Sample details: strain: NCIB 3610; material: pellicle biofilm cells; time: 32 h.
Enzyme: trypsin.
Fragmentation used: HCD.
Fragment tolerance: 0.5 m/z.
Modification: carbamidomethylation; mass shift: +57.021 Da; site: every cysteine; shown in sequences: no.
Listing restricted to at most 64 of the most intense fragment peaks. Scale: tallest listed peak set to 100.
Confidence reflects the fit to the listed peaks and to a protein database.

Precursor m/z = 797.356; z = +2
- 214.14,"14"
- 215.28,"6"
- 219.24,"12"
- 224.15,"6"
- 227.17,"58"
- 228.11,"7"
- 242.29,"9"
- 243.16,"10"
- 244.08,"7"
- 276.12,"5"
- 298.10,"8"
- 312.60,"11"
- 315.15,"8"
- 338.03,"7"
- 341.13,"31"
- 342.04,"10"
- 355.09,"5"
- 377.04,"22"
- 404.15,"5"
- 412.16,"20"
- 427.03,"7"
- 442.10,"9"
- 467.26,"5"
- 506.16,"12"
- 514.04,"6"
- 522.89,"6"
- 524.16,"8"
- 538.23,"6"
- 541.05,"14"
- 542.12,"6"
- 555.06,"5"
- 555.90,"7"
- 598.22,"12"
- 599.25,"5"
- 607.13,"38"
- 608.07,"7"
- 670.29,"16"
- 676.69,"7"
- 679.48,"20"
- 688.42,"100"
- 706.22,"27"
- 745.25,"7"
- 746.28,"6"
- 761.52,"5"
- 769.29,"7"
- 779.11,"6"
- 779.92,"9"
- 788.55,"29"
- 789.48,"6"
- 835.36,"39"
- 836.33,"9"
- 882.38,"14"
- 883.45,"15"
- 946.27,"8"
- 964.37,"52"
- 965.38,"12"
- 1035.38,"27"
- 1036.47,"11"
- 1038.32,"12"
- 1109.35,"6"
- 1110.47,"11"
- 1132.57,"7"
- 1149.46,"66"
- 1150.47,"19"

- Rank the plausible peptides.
  AFPENAEEVTESDR
Conf.: firm, 99%

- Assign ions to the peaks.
  y3+ at 377.04; y4+ at 506.16; y5+ at 607.13; y6+ at 706.22; y7+ at 835.36; y8+ at 964.37; y9+ at 1035.38; y10+ at 1149.46; y12++ at 688.42; b2+ at 219.24; y8-H2O+ at 946.27; y12-H2O++ at 679.48; b3-H2O+ at 298.10; b4-H2O+ at 427.03; b5-H2O+ at 541.05; parent-H2O++ at 788.55; y5+ 13C at 608.07; y7+ 13C at 836.33; y8+ 13C at 965.38; y9+ 13C at 1036.47; y10+ 13C at 1150.47

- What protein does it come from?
  Uncharacterized protein YwjG (ywjG, P06629), residues 68 to 81.